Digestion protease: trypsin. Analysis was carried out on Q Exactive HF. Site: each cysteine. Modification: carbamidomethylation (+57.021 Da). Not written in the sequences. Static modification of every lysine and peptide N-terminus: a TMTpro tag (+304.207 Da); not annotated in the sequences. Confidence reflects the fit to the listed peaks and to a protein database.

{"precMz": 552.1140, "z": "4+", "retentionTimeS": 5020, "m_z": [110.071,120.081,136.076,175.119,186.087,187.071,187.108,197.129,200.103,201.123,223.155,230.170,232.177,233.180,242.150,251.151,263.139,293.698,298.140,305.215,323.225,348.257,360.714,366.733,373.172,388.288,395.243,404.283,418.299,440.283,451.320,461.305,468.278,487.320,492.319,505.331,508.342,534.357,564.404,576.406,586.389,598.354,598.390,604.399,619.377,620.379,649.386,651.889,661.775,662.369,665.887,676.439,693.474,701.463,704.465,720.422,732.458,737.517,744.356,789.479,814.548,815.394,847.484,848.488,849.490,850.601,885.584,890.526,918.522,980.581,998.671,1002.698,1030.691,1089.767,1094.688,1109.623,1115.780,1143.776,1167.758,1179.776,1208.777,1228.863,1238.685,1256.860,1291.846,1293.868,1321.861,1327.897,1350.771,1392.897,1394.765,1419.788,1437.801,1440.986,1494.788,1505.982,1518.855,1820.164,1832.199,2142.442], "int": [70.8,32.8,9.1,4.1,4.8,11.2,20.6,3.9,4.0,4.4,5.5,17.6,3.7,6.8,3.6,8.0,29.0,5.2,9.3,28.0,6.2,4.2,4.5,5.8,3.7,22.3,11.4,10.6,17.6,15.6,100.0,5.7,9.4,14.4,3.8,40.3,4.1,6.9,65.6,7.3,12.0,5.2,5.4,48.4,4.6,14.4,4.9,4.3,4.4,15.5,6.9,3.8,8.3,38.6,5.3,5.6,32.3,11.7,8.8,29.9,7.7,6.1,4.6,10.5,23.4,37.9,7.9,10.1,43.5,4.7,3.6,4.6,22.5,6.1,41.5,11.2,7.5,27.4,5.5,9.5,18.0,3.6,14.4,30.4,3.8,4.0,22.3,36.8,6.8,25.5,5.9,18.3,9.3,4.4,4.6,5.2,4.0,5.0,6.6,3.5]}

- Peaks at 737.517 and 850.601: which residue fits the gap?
  The spacing comes out at 113.084. That corresponds to leucine or isoleucine (L/I), residue mass 113.084.

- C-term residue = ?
  Lysine, symbol K.

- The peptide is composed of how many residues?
  Residue count: 11.

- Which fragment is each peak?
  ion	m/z
y1	451.320
y2	564.404
y3	701.463
y4	814.548
y5	885.584
y6	998.671
b1	737.517
b2	850.601
b4	1094.688
y9-64	1291.846
b4-64	1030.691
b5-64	1143.776
b6-64	1256.860
b7-64	1327.897
b8-64	1440.986
H immonium	110.071
whole tag	305.215

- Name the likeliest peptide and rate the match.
  KLPM(+15.99)ILALHLK [99%]